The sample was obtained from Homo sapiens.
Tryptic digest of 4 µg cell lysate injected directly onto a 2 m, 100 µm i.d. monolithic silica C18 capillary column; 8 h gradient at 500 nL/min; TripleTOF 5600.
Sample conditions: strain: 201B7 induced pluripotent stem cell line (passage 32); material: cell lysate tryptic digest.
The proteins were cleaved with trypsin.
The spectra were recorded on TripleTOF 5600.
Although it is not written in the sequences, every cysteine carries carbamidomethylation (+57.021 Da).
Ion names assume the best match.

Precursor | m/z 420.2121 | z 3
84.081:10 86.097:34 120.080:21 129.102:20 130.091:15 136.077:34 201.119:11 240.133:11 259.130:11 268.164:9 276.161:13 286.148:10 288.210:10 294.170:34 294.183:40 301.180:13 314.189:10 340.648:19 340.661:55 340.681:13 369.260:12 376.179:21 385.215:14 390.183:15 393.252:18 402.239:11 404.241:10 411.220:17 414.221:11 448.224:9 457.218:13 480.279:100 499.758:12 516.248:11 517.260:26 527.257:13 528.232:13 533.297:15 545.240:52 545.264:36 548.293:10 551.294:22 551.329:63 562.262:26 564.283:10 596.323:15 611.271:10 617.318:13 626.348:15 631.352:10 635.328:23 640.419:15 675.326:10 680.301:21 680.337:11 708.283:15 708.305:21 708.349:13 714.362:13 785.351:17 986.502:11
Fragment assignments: 480.279 y4, 551.329 y5, 545.240 b4, 294.183 y2, 86.097 immonium L/I, 136.077 immonium Y, 120.080 immonium F, 708.305 b5, 129.102 y1-H2O, 393.252 y3, 390.183 b6++, 533.297 y5-H2O, 385.215 b3, 528.232 b4-NH3, 276.161 y5++, 84.081 immonium K-NH3
Potential peptides:
* LRDCYASVFK [99%]
Molecular formula: C56H87N15O16S
Explained intensity: 41%
Backbone bonds with an ion: 6 of 9
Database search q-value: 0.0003
Source protein: CTP synthase 2 (CTPS2, Q9NRF8)
Position in protein: 310-319
Organism: Homo sapiens
Neutral mass: 1257.614 Da
Residues the ladder does not order: L1-D3, F9-K10